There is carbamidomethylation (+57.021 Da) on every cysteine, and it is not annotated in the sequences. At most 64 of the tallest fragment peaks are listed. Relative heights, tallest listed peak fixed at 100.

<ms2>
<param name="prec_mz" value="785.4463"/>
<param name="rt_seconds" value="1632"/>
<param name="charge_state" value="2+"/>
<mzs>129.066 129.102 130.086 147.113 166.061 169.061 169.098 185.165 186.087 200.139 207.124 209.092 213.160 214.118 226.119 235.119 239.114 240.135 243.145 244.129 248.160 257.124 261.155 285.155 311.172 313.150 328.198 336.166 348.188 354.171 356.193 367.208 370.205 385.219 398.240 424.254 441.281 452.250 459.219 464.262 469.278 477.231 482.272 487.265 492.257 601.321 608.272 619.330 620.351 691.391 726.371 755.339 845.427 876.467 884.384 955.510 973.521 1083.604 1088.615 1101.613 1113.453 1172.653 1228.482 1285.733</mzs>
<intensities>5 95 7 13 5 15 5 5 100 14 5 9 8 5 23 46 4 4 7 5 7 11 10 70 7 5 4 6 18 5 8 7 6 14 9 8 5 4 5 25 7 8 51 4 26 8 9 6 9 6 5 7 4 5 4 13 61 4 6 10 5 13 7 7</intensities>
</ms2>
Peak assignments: y1 (147.113), y2 (248.160), y3 (385.219), y4 (482.272), y5 (619.330), y8 (876.467), y9 (973.521), y9^2 (487.265), y10 (1101.613), y11 (1172.653), y12 (1285.733), b2 (186.087), b3 (285.155), b4 (398.240), b5 (469.278), b11 (1088.615), y1-H2O (129.102), y1-NH3 (130.086), y3-H2O (367.208), y4-H2O (464.262), y5-H2O (601.321), y9-H2O (955.510), y10-H2O (1083.604), b2-NH3 (169.061), b5-NH3 (452.250), a5 (441.281), internal VL-CO (185.165), internal AK (200.139), internal HP-CO (207.124), internal VL (213.160), internal HP (235.119), internal HT (239.114), internal PHT (336.166), internal KPGS (370.205), internal PGSIH (492.257)
Assignment: GQVLAKPGSIHPHTK
Estimated probability: 0.99
PTMs: none | Explained intensity: 76% | Bonds covered: 11 of 14 | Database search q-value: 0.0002 | Taxon: Treponema denticola | Measured neutral mass: 1568.878 Da | Stretches of unproven order: G1-Q2, G8-I10

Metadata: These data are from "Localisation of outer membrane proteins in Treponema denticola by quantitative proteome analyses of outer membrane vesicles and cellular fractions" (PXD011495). Organism: Treponema denticola ATCC 35405. Sample conditions: strain: ATCC 35405. The digesting enzyme was trypsin. These spectra were measured on Q Exactive.